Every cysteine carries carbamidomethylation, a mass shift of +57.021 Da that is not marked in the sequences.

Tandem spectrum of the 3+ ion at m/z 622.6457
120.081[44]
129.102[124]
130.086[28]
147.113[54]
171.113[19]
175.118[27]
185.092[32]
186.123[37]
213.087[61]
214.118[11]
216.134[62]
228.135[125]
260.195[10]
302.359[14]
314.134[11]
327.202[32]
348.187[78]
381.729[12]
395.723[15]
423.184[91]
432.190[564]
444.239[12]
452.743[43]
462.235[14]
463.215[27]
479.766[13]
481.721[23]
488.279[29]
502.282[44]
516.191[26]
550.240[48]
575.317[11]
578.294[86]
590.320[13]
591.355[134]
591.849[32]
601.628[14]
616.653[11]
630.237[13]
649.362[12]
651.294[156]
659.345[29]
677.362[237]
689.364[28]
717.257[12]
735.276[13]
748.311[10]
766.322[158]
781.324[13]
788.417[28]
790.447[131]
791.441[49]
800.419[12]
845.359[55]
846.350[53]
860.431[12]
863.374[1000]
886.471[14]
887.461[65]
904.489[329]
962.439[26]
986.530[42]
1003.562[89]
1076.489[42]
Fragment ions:
- 147.11: y1+
- 348.19: y3+
- 463.22: y4+
- 651.29: y6+
- 766.32: y7+
- 863.37: y8+
- 432.19: y8++
- 962.44: y9+
- 481.72: y9++
- 1076.49: y10+
- 216.13: b2+
- 578.29: b6+
- 677.36: b7+
- 790.45: b8+
- 395.72: b8++
- 904.49: b9+
- 452.74: b9++
- 1003.56: b10+
- 502.28: b10++
- 129.10: y1-H2O+
- 130.09: y1-NH3+
- 748.31: y7-H2O+
- 845.36: y8-H2O+
- 846.35: y8-NH3+
- 423.18: y8-H2O++
- 659.35: b7-H2O+
- 886.47: b9-H2O+
- 887.46: b9-NH3+
- 444.24: b9-NH3++
- 986.53: b10-NH3+
- 649.36: a7+
- 171.11: internal AV
- 185.09: internal PD-CO
- 186.12: internal NV-CO
- 213.09: internal PD
- 214.12: internal NV
- 228.14: internal LN
- 314.13: internal PDT
- 327.20: internal VLN
- 516.19: internal PDTSD
- 630.24: internal PDTSDN
- 120.08: immonium F
Candidates:
* SKFSGAVLNVPDTSDNSK (prob. 0.99)
Calculated monoisotopic mass: 1864.9167 Da
Share of listed intensity explained: 88%
Bond coverage: 11 of 17
Observed mass: 1864.915 Da

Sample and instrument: Sample species: Homo sapiens. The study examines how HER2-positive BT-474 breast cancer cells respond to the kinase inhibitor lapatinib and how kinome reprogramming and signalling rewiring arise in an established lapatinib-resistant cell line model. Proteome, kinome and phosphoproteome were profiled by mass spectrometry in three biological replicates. Sample details: material: cultured breast cancer cells. Protein digestion was performed with trypsin. Frag. method: HCD.